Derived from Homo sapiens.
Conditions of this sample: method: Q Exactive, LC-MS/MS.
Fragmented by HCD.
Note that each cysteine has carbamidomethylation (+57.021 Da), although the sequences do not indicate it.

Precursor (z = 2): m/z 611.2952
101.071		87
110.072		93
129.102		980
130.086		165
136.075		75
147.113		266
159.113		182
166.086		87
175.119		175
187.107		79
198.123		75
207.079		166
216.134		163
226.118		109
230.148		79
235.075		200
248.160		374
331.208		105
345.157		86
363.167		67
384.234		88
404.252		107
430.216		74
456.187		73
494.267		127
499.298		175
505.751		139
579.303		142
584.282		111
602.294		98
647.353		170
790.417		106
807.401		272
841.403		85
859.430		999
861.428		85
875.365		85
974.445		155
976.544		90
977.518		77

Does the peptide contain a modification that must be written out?
Yes, modified as follows: oxidation on M1.

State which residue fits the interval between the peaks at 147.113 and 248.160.
The gap equals 101.047 and corresponds to threonine (T), which has a residue mass of 101.048.

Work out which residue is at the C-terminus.
K, that is, lysine.

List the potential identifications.
M(ox)SKPDGWGVTK, probability 90%

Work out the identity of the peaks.
859.430 y8
129.102 y1-18
248.160 y2
147.113 y1
235.075 b2
647.353 y6
207.079 a2
130.086 y1-17
216.134 SK internal
974.445 b9
579.303 precursor-64^2+
494.267 y9^2+
404.252 y4
602.294 precursor-18^2+
345.157 b3-18
875.365 b8
230.148 y2-18
198.123 SK-18 internal
430.216 y8^2+
456.187 PDGW internal
363.167 b3

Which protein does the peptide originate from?
Betaine--homocysteine S-methyltransferase 1 (BHMT, Q93088), residues 367 to 377.